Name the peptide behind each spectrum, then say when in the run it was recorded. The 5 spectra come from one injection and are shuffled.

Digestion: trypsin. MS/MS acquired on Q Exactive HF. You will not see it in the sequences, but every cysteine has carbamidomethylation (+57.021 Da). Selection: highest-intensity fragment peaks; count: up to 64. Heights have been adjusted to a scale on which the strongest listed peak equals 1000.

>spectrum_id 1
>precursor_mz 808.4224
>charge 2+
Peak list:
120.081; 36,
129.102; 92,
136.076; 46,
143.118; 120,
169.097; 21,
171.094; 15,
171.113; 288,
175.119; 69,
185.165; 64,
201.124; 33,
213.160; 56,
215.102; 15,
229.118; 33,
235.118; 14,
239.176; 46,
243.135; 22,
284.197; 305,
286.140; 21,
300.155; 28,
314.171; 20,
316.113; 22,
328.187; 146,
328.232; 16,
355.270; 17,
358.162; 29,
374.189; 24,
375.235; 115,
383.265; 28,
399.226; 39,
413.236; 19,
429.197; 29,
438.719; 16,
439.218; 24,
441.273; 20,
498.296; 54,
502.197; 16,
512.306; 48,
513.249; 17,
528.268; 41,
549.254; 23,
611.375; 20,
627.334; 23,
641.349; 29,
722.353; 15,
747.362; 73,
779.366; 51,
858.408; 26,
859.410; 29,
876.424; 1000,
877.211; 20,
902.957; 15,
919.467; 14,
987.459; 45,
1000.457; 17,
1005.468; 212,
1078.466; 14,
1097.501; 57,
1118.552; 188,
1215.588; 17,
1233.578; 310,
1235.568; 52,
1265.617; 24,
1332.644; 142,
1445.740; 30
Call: AVLVDLEPGTM[Oxidation]EAVR (0.99)
Annotated peaks: a2 = 143.12 | b2 = 171.11 | y1 = 175.12 | int. VL-CO = 185.17 | int. DL-CO = 201.12 | int. VL = 213.16 | int. VD = 215.10 | int. DL = 229.12 | int. LE = 243.14 | b3 = 284.20 | int. EAV = 300.16 | int. LVD = 328.19 | a4 = 355.27 | int. DLE = 358.16 | b4 = 383.27 | y8²⁺ = 438.72 | int. LVDL = 441.27 | b5 = 498.30 | b6 = 611.38 | y6 = 722.35 | y7 = 779.37 | y8-H2O = 858.41 | y8 = 876.42 | y9-H2O = 987.46 | y9 = 1005.47 | y10 = 1118.55 | y11 = 1233.58 | y12 = 1332.64 | y13 = 1445.74
tR = 87.7 min

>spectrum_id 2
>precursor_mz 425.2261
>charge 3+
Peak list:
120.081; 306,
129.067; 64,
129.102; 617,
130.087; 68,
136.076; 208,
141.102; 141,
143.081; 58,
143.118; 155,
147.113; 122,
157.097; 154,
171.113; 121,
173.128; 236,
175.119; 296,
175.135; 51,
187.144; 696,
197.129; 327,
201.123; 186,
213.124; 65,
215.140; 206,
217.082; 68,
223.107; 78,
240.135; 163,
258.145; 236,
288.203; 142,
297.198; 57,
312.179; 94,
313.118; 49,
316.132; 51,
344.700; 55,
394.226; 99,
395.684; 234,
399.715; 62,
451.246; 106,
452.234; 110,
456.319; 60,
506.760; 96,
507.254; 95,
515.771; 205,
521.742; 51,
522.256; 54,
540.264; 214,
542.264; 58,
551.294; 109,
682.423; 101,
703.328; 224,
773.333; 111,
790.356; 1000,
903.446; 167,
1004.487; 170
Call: LGVTISYNNHR (0.99)
Annotated peaks: imm(Y) = 136.08 | a2 = 143.12 | b2 = 171.11 | y1 = 175.12 | int. GVT-H2O = 240.14 | int. GVT = 258.15 | y2 = 312.18 | y6²⁺ = 395.68 | y4-H2O = 522.26 | y4 = 540.26 | y5 = 703.33 | y6-NH3 = 773.33 | y6 = 790.36 | y7 = 903.45 | y8 = 1004.49
tR = 31.2 min

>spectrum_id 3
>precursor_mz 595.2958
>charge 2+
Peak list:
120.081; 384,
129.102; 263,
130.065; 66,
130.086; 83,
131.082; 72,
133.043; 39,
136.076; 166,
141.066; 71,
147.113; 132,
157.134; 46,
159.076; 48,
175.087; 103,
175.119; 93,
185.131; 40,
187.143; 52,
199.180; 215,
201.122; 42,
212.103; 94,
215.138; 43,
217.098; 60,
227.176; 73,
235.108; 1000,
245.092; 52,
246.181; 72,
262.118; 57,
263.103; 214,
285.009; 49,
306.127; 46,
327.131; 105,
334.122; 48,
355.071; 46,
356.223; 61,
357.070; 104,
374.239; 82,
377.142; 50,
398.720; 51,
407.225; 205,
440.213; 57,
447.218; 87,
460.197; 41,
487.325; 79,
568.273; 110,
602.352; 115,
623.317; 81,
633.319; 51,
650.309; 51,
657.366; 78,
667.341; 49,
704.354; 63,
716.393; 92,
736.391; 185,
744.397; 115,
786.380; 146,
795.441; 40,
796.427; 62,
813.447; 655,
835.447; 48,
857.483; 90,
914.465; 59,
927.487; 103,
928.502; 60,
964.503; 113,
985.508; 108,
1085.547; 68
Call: DFNPNDLQVK (0.99)
Annotated peaks: imm(F) = 120.08 | y1-H2O = 129.10 | y1-NH3 = 130.09 | y1 = 147.11 | int. NP = 212.10 | a2 = 235.11 | b2-H2O = 245.09 | y2 = 246.18 | int. FN = 262.12 | b2 = 263.10 | int. PND = 327.13 | y3 = 374.24 | b3 = 377.14 | y7²⁺ = 407.23 | int. PNDL = 440.21 | y4 = 487.33 | int. PNDLQ = 568.27 | y5 = 602.35 | int. PNDLQV = 667.34 | y6 = 716.39 | y7-H2O = 795.44 | y7-NH3 = 796.43 | y7 = 813.45 | y8 = 927.49
tR = 59.1 min

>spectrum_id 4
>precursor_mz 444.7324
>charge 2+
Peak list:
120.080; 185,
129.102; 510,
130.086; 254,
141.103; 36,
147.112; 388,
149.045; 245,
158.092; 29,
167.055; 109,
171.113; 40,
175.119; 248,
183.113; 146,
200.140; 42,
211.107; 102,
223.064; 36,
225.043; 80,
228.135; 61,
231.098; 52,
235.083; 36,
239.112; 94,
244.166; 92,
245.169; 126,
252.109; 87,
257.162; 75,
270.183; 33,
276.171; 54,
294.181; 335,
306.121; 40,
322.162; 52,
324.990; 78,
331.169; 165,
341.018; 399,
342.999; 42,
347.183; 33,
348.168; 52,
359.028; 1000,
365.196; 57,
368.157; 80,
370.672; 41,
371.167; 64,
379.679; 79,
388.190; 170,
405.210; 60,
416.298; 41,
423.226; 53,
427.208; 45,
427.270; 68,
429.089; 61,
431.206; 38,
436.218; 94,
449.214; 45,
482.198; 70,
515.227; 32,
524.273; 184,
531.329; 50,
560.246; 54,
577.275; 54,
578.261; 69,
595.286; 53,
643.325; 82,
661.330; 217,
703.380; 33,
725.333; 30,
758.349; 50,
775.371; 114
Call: LNHTEFK (0.99)
Annotated peaks: imm(F) = 120.08 | y1-H2O = 129.10 | y1-NH3 = 130.09 | y1 = 147.11 | a2 = 200.14 | b2-NH3 = 211.11 | b2 = 228.14 | int. TE = 231.10 | int. HT = 239.11 | int. NH = 252.11 | y2-H2O = 276.17 | y2 = 294.18 | y5-H2O²⁺ = 322.16 | y5²⁺ = 331.17 | b3-H2O = 347.18 | b3-NH3 = 348.17 | b3 = 365.20 | int. HTE = 368.16 | y6-NH3²⁺ = 379.68 | y6²⁺ = 388.19 | y3-H2O = 405.21 | y3 = 423.23 | p-NH3²⁺ = 436.22 | b4-NH3 = 449.21 | int. NHTE = 482.20 | int. HTEF = 515.23 | y4 = 524.27 | b5-H2O = 577.28 | b5-NH3 = 578.26 | b5 = 595.29 | y5-H2O = 643.33 | y5 = 661.33 | b6-NH3 = 725.33 | y6-NH3 = 758.35 | y6 = 775.37
tR = 6.6 min

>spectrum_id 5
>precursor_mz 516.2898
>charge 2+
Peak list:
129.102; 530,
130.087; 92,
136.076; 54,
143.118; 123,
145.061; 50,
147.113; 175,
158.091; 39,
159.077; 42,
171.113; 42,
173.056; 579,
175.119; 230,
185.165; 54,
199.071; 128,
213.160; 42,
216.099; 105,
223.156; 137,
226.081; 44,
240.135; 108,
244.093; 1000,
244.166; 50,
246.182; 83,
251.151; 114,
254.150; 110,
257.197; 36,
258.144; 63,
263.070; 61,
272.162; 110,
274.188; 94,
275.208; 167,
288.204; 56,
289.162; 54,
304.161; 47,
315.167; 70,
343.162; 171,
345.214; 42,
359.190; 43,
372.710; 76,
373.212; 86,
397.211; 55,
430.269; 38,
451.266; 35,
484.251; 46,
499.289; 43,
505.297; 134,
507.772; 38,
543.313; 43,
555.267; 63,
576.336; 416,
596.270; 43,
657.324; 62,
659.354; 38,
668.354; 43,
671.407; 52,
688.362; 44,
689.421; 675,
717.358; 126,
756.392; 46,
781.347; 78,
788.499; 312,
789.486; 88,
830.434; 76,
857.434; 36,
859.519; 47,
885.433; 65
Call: DGAVLATEKK (0.99)
Annotated peaks: y1-H2O = 129.10 | y1-NH3 = 130.09 | int. AV-CO = 143.12 | a2 = 145.06 | y1 = 147.11 | int. AV = 171.11 | b2 = 173.06 | int. VL-CO = 185.17 | int. VL = 213.16 | a3 = 216.10 | b3-H2O = 226.08 | int. EK-H2O = 240.14 | b3 = 244.09 | y2-H2O = 257.20 | int. EK = 258.14 | y2 = 275.21 | a4 = 315.17 | b4 = 343.16 | y6²⁺ = 345.21 | int. TEK = 359.19 | y8²⁺ = 430.27 | y4 = 505.30 | y5 = 576.34 | y6-H2O = 671.41 | y6 = 689.42 | y8 = 859.52
tR = 6.9 min